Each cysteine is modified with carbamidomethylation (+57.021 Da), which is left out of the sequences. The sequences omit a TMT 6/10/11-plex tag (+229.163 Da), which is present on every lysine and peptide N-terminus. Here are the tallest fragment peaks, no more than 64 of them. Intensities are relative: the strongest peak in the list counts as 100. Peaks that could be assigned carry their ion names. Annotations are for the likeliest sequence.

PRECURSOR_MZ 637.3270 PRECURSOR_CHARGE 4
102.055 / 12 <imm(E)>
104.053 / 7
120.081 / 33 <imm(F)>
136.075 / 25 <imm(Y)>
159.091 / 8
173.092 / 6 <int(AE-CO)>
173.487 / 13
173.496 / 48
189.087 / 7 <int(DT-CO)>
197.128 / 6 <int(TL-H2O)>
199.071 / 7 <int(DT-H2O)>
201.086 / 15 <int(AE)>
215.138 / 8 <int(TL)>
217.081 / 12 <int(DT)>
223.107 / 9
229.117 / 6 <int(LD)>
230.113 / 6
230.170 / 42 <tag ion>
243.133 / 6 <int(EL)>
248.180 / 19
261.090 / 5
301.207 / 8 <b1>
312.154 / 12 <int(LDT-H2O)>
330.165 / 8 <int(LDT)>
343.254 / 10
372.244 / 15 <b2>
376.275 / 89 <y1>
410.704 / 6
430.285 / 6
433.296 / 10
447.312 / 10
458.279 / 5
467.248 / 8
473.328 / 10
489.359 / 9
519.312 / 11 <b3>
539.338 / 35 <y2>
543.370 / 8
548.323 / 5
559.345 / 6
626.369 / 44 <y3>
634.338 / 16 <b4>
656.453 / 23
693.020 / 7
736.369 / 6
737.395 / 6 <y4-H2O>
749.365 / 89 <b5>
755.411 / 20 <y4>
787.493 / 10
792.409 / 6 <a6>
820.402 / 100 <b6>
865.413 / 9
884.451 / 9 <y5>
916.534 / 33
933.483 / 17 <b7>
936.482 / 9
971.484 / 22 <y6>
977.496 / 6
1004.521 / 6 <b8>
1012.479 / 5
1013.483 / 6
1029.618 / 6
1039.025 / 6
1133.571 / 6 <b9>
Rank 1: AAFDDAIAELDTLSEESYK (confidence 99%)
Mods: only the fixed ones
Chemical formula: C107[13C]8H178N22[15N]2O40
Calculated mass: 2545.2841 Da
Share of listed intensity explained: 68%
Cleavages seen: 15 of 18
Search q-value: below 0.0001
Residues the ladder does not order: L10-L13

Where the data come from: Sampled organism(s): Sus scrofa domesticus. Recorded for this sample: strain: Large White; material: myocardial tissue. The sample was digested using trypsin. Fragmentation by HCD; spectra measured on Orbitrap Fusion.